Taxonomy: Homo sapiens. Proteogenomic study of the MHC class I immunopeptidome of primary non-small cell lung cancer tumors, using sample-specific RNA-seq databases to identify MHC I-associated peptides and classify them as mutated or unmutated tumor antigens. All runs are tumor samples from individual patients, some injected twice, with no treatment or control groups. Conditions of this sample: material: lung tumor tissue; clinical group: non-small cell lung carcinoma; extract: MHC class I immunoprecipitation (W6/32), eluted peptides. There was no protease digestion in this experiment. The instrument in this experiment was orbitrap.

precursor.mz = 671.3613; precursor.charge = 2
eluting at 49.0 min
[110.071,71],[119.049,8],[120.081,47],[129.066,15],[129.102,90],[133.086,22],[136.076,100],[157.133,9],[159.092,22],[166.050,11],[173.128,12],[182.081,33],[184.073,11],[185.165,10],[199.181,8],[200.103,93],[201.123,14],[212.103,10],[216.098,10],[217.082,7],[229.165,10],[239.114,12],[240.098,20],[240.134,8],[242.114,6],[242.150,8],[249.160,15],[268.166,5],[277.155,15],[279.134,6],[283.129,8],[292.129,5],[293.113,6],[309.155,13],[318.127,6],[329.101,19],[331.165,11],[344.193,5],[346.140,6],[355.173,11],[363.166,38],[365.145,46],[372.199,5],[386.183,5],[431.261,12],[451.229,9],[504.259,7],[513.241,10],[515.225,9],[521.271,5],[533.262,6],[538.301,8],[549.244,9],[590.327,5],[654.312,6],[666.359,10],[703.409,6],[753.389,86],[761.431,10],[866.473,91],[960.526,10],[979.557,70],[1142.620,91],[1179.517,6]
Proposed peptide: AQYLISQRVTY
Match probability: 99%
Mods: none | Error: -0.6 ppm | Share of listed intensity explained: 53% | Bonds covered: 9 of 10 | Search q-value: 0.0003 | Protein match: RNA-binding protein Nova-2 (NOVA2, Q9UNW9) | Neutral mass: 1340.708 Da
Peak assignments: 136.076 is imm. Y, 173.128 is int. IS-CO, 182.081 is y_1, 200.103 is b_2, 201.123 is int. IS, 216.098 is int. SQ, 249.160 is int. YL-CO, 277.155 is int. YL, 283.129 is y_2, 292.129 is int. QY, 346.140 is b_3-NH3, 363.166 is b_3, 372.199 is int. SQR, 521.271 is y_4-NH3, 538.301 is y_4, 666.359 is y_5, 753.389 is y_6, 866.473 is y_7, 960.526 is b_8, 979.557 is y_8, 1142.620 is y_9